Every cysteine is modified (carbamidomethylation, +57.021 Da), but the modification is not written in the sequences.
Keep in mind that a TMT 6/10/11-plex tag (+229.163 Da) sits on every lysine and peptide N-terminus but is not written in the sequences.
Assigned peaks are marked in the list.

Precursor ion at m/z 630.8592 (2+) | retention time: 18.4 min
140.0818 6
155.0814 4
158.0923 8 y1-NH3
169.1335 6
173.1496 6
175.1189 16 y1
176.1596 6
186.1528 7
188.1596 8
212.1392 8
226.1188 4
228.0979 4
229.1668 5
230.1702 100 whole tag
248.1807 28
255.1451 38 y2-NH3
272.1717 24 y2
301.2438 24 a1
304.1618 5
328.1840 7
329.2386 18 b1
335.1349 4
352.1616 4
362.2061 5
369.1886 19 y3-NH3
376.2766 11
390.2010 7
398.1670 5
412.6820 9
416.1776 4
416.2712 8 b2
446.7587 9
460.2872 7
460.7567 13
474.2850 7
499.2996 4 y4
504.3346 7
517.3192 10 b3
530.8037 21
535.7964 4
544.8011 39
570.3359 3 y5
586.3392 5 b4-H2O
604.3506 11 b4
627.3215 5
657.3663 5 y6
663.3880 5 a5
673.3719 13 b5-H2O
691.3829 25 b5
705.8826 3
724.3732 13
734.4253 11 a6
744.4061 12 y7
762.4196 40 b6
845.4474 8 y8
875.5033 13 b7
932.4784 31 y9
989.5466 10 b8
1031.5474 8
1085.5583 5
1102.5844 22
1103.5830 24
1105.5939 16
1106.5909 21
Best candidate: VSTSSALNPR
Probability correct: 99%
Mods: only the fixed ones
Monoisotopic mass: 1259.7037 Da
Backbone bonds with an ion: 9 of 9
Species: Rattus norvegicus
Measured neutral mass: 1259.704 Da
Residues whose order the peaks leave open: none

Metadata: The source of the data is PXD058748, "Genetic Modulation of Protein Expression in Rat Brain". Sample: Rattus norvegicus. Digested with trypsin. Instrument: Orbitrap Fusion (fragmentation by HCD).